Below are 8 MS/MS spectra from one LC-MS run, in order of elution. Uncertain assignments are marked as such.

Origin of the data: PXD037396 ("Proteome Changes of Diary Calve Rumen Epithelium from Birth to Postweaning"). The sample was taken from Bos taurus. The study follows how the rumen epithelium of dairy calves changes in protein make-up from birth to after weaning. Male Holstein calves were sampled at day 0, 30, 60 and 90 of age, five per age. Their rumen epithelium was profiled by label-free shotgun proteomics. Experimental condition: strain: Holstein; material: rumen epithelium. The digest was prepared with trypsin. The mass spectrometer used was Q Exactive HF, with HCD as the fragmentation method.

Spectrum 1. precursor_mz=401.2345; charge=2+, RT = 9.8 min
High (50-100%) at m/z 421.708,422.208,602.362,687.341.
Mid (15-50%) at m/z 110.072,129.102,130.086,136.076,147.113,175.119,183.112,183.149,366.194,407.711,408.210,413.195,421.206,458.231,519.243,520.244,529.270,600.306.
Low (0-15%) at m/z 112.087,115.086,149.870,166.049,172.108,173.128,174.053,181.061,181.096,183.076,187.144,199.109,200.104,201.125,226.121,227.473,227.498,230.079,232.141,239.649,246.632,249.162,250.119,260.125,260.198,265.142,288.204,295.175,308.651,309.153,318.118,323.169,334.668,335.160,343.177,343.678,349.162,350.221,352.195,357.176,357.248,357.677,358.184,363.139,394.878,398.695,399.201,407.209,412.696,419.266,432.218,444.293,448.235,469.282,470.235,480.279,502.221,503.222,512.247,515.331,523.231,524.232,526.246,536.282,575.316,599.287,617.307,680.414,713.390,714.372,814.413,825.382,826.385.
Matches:
#1 AQSAGVIR: probable
Mods: none
Mass error: +5.0 ppm
Order not fixed by the main ion series: A1-Q2, G5-V6
Matched peaks: imm. R-17 = 112.087, a2 = 172.108, y1 = 175.119, b2-17 = 183.076, b2 = 200.104, y2 = 288.204, y4 = 444.293, y5 = 515.331, y6 = 602.362, y7-17 = 713.390

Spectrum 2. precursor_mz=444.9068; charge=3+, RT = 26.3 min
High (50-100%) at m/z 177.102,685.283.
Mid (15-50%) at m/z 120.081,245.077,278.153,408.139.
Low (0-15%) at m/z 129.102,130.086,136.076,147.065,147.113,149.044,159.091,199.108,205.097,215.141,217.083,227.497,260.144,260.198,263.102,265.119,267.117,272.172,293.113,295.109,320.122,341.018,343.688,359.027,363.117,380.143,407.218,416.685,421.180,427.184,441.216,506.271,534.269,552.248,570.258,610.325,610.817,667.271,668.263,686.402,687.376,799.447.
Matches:
#1 LPEGHLPEAELK: probable
Mods: none
Mass error: -7.5 ppm
Order not fixed by the main ion series: P2-H5, P7-E10
Matched peaks: y1-18 = 129.102, y1-17 = 130.086, y1 = 147.113, y2 = 260.198, y6(2+) = 343.688, y11(3+) = 407.218, a5 = 506.271, b5 = 534.269, y11(2+) = 610.325, y7 = 799.447
Likely co-fragmented peptide: GFDEYMK (2+, m/z 445.19): b2 = 205.097, y2 = 278.153, b3 = 320.122, y3 = 441.216, y4 = 570.258, y5 = 685.283

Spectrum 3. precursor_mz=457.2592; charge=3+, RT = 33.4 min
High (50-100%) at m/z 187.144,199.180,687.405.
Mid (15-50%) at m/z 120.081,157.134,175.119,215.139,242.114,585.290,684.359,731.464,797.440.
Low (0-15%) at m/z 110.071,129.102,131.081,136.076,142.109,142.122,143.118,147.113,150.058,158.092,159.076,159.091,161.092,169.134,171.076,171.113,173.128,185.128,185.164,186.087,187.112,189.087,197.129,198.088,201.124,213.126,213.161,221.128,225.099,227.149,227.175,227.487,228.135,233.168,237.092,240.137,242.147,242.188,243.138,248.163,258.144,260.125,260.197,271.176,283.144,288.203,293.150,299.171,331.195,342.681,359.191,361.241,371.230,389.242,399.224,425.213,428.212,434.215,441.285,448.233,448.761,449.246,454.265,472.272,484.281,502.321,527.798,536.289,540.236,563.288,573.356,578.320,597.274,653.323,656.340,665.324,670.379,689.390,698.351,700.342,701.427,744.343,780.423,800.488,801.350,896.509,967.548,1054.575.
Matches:
#1 TITSAVLVHC[Carbamidomethyl]LR: confident
Mods: carbamidomethylation on C10
Mass error: +0.7 ppm
Order not fixed by the main ion series: T1-I2
Matched peaks: imm. H = 110.071, y1-17 = 158.092, y1 = 175.119, a2 = 187.144, b2-18 = 197.129, b2 = 215.139, internal TSA-18 = 242.114, internal SAV = 258.144, internal TSA = 260.125, y2-17 = 271.176, y2 = 288.203, y4(2+) = 293.150, y5(2+) = 342.681, internal TSAV = 359.191, internal SAVL = 371.230, y6(2+) = 399.224, y3 = 448.233, y7(2+) = 448.761, y8(2+) = 484.281, y9(2+) = 527.798, y10(2+) = 578.320, y4 = 585.290, y5 = 684.359, y6-17 = 780.423, y6 = 797.440, y7 = 896.509, y8 = 967.548, y9 = 1054.575

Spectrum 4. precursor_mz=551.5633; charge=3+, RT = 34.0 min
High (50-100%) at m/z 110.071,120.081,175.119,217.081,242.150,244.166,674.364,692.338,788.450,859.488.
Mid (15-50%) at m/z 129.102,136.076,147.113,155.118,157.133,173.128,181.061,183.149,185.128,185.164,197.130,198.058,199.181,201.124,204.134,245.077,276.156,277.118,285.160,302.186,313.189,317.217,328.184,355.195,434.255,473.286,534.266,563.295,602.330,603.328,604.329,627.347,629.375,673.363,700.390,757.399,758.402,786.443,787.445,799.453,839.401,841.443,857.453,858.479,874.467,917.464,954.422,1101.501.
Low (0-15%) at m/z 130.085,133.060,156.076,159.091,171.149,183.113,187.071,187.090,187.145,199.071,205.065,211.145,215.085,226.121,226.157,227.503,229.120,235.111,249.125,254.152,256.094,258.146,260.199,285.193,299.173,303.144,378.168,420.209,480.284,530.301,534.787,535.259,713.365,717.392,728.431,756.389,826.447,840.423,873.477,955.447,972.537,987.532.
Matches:
#1 M[Oxidation]MGSEFDFEEMKR: possible
#2 MM[Oxidation]GSEFDFEEMKR: possible
These differ only in where the modification sits.
Matched peaks for the first candidate: imm. F = 120.081, y1 = 175.119, b2-64 = 215.085, y6(2+) = 420.209, y3 = 434.255, y4 = 563.295, y5 = 692.338, y6 = 839.401, y7 = 954.422, y8 = 1101.501
Likely co-fragmented peptide: DETEFYLGK (2+, m/z 551.26): y1 = 147.113, y2 = 204.134, b2 = 245.077, y3 = 317.217, y4 = 480.284, y5 = 627.347, y6 = 756.389

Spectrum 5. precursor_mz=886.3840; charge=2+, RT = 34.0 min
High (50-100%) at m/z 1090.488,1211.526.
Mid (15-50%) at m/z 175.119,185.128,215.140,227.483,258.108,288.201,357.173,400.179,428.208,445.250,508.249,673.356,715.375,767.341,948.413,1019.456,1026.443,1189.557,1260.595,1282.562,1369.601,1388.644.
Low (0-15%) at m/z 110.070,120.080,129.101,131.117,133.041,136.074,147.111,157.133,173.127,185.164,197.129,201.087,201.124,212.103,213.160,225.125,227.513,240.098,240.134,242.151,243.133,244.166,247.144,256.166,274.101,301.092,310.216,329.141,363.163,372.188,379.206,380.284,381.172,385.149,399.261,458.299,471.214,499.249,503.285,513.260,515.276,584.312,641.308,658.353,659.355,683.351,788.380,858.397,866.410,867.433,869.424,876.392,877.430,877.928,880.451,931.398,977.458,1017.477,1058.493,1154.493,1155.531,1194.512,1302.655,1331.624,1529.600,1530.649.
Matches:
#1 ELC[Carbamidomethyl]SAGQC[Carbamidomethyl]VC[Carbamidomethyl]VEGFR: confident
Mods: carbamidomethylation on C3, carbamidomethylation on C8 and carbamidomethylation on C10
Mass error: +2.6 ppm
Order not fixed by the main ion series: E1-L2, C10-V11, G13-F14
Matched peaks: imm. F = 120.080, imm. C(cam) = 133.041, y1 = 175.119, a2 = 215.140, b2-18 = 225.125, b2 = 243.133, y3 = 379.206, b3-18 = 385.149, y4 = 508.249, y6 = 767.341, y7 = 866.410, y8 = 1026.443, y9 = 1154.493, y10-17 = 1194.512, y10 = 1211.526, y11 = 1282.562, y12 = 1369.601, y13 = 1529.600
Likely co-fragmented peptide: LAAEGAAVAAC[Carbamidomethyl]DLDGAAAR (2+, m/z 886.93): b2 = 185.128, b3 = 256.166, y5 = 445.250, b6 = 513.260, y7 = 673.356, y8 = 788.380, y9 = 948.413, y10 = 1019.456, y11 = 1090.488, y12 = 1189.557, y13 = 1260.595, y14 = 1331.624, y15 = 1388.644

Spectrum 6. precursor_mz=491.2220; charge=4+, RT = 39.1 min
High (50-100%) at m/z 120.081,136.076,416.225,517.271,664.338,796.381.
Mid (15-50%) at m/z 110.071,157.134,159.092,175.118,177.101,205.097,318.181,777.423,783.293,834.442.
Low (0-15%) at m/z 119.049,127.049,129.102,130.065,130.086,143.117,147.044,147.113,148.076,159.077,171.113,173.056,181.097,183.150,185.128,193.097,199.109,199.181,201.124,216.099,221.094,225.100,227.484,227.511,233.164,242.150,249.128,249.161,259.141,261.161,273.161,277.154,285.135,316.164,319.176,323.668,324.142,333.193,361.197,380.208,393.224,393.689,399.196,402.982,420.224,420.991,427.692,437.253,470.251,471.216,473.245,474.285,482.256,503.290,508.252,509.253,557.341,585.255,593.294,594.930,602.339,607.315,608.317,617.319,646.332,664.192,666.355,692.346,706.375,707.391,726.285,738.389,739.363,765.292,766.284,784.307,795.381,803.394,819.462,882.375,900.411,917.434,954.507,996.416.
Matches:
#1 YGDNSHSQGVNWFHWK: probable
Mods: none
Mass error: -0.8 ppm
Order not fixed by the main ion series: Y1-G2, D3-V10
Matched peaks: imm. H = 110.071, imm. F = 120.081, y1-18 = 129.102, y1-17 = 130.086, imm. Y = 136.076, y1 = 147.113, imm. W = 159.092, a2 = 193.097, b2 = 221.094, y2-17 = 316.164, y2 = 333.193, y5-17(2+) = 393.689, internal QGVN = 399.196, y3 = 470.251, internal WFH = 471.216, internal NWFH = 585.255, y4 = 617.319, y5 = 803.394, y6-17 = 900.411, y6 = 917.434
Likely co-fragmented peptide: FGLFTPGSR (2+, m/z 491.26): y1 = 175.118, b2 = 205.097, b3 = 318.181, y4 = 416.225, y5 = 517.271, y6 = 664.338, y7 = 777.423, y8 = 834.442

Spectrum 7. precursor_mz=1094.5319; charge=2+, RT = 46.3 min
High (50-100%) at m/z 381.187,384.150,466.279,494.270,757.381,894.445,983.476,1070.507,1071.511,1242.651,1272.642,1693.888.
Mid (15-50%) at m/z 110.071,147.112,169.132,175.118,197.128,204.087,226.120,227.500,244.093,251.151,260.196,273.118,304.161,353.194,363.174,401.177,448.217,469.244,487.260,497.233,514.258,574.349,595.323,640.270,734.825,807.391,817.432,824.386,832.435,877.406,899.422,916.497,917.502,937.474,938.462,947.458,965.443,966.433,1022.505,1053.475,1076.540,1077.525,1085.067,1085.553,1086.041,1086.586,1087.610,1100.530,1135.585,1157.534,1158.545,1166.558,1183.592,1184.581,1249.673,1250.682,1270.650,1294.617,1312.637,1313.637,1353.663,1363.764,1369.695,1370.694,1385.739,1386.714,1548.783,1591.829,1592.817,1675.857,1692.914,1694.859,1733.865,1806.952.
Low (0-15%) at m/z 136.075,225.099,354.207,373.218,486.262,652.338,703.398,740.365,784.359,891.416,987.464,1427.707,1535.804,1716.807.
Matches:
#1 YYQNAYLHLQPFYNPTR: confident
Mods: none
Mass error: -2.1 ppm
Order not fixed by the main ion series: Y1-Q3, N4-A5, P11-Y13, P15-T16
Matched peaks: imm. H = 110.071, imm. Y = 136.075, y1 = 175.118, y3 = 373.218, y4 = 487.260, b5 = 640.270, y7 = 894.445, b14-18(2+) = 899.422, y8 = 1022.505, b8 = 1053.475, y9 = 1135.585, b9 = 1166.558, y10 = 1272.642, b10 = 1294.617, y11 = 1385.739, y12 = 1548.783, y14 = 1733.865

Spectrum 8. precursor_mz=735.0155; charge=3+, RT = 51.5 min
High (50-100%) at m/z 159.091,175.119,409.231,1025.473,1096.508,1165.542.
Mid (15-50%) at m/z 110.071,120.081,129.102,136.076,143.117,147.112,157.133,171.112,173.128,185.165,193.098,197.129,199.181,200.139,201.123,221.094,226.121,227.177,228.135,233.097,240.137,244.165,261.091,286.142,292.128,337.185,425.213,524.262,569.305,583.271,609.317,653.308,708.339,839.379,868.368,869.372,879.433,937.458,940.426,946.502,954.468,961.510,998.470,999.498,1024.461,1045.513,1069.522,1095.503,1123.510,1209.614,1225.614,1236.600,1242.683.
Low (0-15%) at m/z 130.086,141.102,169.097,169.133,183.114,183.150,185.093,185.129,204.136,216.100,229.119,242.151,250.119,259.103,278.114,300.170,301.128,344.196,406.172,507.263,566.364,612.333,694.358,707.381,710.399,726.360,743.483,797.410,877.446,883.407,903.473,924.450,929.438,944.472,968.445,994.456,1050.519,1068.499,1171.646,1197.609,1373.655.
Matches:
#1 GYIWNYGALPQTWEDPHR: confident
Mods: none
Mass error: -1.6 ppm
Order not fixed by the main ion series: G1-Y2, I3-L9, P16-H17
Matched peaks: imm. H = 110.071, imm. Y = 136.076, imm. W = 159.091, y1 = 175.119, a2 = 193.098, b2 = 221.094, internal GAL = 242.151, internal YGA = 292.128, internal NYGA = 406.172, y3 = 409.231, y4 = 524.262, y9(2+) = 583.271, y5 = 653.308, y6 = 839.379, y7 = 940.426, y8 = 1068.499, y9 = 1165.542